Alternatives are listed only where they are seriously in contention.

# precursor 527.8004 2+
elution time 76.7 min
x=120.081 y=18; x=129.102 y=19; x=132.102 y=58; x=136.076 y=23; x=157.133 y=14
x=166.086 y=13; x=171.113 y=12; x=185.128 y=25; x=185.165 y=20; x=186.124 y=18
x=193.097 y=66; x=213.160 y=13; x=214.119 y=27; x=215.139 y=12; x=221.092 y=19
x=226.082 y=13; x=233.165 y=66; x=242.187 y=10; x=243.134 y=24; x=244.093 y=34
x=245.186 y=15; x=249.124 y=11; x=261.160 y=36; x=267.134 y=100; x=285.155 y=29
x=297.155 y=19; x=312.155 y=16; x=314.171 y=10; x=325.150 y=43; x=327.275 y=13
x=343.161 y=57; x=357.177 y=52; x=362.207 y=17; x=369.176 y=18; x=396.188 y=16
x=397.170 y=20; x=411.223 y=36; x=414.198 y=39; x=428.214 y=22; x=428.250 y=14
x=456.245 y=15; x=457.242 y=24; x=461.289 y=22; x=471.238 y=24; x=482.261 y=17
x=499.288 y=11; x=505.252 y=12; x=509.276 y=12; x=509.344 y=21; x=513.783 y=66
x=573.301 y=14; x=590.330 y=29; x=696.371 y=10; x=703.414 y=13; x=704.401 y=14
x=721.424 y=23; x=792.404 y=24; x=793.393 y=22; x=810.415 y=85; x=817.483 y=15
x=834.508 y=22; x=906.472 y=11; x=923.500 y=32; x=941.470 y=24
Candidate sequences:
1. GYIKFSNLI - 0.99
Chemical formula: C51H79N11O13
Theoretical neutral mass: 1053.5859 Da
Matched intensity: 30%
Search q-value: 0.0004
Stretches of unproven order: K4-S6
Peak annotations: 132.102 y1 | 245.186 y2 | 721.424 y6 | 834.508 y7 | 499.288 y8++ | 221.092 b2 | 696.371 b6 | 810.415 b7 | 923.500 b8 | 428.250 y4-H2O | 703.414 y6-H2O | 704.401 y6-NH3 | 817.483 y7-NH3 | 792.404 b7-H2O | 793.393 b7-NH3 | 906.472 b8-NH3 | 193.097 a2 | 120.081 immonium F | 136.076 immonium Y

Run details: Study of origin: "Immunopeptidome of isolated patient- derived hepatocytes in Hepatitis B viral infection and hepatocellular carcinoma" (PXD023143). This sample is of Homo sapiens origin. Sample details: extract: HLA-I bound peptides (immunoprecipitation). Proteolytic digestion was not part of the sample preparation. The mass spectrometer used was Orbitrap Fusion Lumos, with HCD as the fragmentation method.